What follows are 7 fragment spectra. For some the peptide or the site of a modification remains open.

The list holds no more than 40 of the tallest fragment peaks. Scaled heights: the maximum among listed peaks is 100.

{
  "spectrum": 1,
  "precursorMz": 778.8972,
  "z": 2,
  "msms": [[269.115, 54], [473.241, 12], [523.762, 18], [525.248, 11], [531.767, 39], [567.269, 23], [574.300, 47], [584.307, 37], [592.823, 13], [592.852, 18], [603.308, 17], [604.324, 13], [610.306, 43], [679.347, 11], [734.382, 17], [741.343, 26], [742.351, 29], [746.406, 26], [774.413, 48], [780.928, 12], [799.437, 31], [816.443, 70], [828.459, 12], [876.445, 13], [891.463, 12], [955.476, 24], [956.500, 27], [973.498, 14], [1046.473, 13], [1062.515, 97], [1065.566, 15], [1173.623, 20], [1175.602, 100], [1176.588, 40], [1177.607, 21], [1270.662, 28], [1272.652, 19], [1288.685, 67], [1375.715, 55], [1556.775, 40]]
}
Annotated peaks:
y_2: 269.12
y_5: 610.31
y_6: 741.34
y_7: 955.48
b_7: 816.44
b_9: 1062.52
b_9^2: 531.77
b_10: 1175.60
b_11: 1288.69
b_12: 1375.72
b_6-18: 584.31
b_11-18: 1270.66
b_12-18^2: 679.35
int MDIL: 473.24
Interpretation: TTVSNVK[hydroxyisobutyryl]MDILSY
Reliability: fairly confident, 90%
Monoisotopic mass: 1555.7804 Da; Precursor error: -0.3 ppm; Share of listed intensity explained: 54%; Taxon: Mus musculus; Peptide ends: one end was not made by the enzyme

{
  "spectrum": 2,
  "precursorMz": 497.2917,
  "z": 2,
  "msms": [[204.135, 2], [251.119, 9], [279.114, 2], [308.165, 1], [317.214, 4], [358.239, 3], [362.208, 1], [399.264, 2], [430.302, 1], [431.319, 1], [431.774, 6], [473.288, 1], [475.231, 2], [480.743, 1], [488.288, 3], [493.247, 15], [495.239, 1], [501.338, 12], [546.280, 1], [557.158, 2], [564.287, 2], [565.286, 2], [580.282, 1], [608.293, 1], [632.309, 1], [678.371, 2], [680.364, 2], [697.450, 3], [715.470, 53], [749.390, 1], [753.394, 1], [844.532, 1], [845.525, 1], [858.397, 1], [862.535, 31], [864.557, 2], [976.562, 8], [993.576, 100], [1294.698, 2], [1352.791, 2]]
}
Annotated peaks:
y_2: 204.14
y_3: 317.21
y_4: 430.30
y_5: 501.34
y_6: 715.47
y_6^2: 358.24
y_7: 862.54
y_7^2: 431.77
b_2: 279.11
b_3: 493.25
b_4: 564.29
y_7-17: 845.53
b_3-18: 475.23
b_4-18: 546.28
a_2: 251.12
precursor-18^2: 488.29
precursor: 993.58
int FK[hydroxyisobutyryl]: 362.21
Interpretation: MFK[hydroxyisobutyryl]ALIGK
Reliability: fairly confident, 90%
Monoisotopic mass: 992.5729 Da; Precursor error: -4.0 ppm; Share of listed intensity explained: 86%; Taxon: Mus musculus

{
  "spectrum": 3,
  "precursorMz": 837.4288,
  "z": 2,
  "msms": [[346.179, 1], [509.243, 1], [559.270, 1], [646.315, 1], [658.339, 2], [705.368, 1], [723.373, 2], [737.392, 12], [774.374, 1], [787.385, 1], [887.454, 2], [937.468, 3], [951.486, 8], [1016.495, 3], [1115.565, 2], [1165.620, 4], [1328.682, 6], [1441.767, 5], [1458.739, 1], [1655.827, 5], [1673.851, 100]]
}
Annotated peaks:
y_6: 737.39
y_8: 951.49
b_5: 723.37
b_7: 937.47
b_5-18: 705.37
b_8-18: 1016.50
b_8-17^2: 509.24
precursor: 1673.85
Interpretation: TM[Oxidation]IYK[Butyryl]DVPENLHK
Reliability: tentative, 40%

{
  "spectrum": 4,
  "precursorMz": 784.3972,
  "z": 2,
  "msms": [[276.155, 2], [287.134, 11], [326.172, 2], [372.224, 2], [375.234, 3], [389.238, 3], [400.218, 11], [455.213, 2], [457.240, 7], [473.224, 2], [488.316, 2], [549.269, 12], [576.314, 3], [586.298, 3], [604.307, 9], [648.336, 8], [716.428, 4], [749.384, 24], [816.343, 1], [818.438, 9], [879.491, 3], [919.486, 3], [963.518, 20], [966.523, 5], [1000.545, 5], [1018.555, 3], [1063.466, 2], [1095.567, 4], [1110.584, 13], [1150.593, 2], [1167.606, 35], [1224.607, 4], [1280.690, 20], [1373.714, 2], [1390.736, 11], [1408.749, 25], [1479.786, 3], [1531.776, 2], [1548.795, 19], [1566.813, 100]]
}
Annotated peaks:
y_3: 375.23
y_4: 488.32
y_6: 716.43
y_7: 879.49
y_8: 966.52
y_9: 1095.57
y_10: 1224.61
b_3: 473.22
b_2-18: 326.17
b_3-18: 455.21
Interpretation: EK[hydroxyisobutyryl]EESYDLILSR
Reliability: tentative, 40%

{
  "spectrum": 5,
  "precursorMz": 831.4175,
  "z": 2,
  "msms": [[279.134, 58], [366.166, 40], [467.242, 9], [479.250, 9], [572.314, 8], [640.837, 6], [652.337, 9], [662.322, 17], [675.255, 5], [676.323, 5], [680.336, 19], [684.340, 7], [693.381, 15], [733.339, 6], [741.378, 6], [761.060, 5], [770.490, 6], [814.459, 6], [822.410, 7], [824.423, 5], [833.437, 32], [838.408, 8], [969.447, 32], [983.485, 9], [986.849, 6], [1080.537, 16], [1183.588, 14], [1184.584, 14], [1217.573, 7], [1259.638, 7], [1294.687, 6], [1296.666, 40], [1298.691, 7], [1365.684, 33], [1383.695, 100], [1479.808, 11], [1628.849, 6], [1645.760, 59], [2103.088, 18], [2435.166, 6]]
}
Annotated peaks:
y_2: 279.13
y_3: 366.17
y_4: 479.25
y_5: 693.38
y_6: 824.42
b_6: 680.34
b_8: 838.41
b_9: 969.45
b_10: 1183.59
b_11: 1296.67
b_12: 1383.70
b_6-18: 662.32
b_12-18: 1365.68
a_6: 652.34
precursor-18^2: 822.41
b_10 M+1: 1184.58
Interpretation: EHINSVSAMK[hydroxyisobutyryl]LSPY
Reliability: tentative, 40%

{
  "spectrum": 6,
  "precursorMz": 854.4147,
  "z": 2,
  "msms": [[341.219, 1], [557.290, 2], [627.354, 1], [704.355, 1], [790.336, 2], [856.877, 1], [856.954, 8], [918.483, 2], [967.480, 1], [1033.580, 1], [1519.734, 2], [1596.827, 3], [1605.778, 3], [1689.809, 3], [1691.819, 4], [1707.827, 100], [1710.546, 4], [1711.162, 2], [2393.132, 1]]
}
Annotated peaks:
y_4: 557.29
y_5: 704.36
y_6: 918.48
y_11: 1519.73
b_7: 790.34
Interpretation: TSNMENIK[hydroxyisobutyryl]FSWHK
Reliability: tentative, 40%

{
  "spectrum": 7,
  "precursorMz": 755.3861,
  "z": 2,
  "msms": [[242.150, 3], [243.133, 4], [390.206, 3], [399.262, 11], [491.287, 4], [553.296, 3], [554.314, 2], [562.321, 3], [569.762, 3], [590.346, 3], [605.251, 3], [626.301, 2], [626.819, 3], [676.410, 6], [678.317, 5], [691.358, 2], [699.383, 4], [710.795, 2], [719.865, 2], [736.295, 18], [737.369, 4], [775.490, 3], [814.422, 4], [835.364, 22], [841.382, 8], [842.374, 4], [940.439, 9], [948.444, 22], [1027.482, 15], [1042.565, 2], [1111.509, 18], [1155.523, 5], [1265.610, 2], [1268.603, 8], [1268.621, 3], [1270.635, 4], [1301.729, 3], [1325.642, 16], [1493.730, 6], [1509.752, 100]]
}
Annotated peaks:
y_5: 605.25
y_6: 736.30
y_7: 835.36
y_8: 948.44
y_9: 1111.51
y_10: 1325.64
y_11^2: 719.87
b_3: 399.26
b_4: 562.32
precursor: 1509.75
int LK[hydroxyisobutyryl]Y: 491.29
Interpretation: ALK[hydroxyisobutyryl]YLVMDEADR
Reliability: fairly confident, 90%
Monoisotopic mass: 1508.7545 Da; Precursor error: +2.1 ppm; Share of listed intensity explained: 63%; Taxon: Mus musculus

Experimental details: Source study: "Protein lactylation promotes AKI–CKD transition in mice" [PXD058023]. The sample originates from Mus musculus. Proteins were proteolysed with trypsin. Measurements were performed with timsTOF Pro as the instrument. Multiply charged fragments may be listed at their singly charged m/z, since the data were charge-deconvoluted.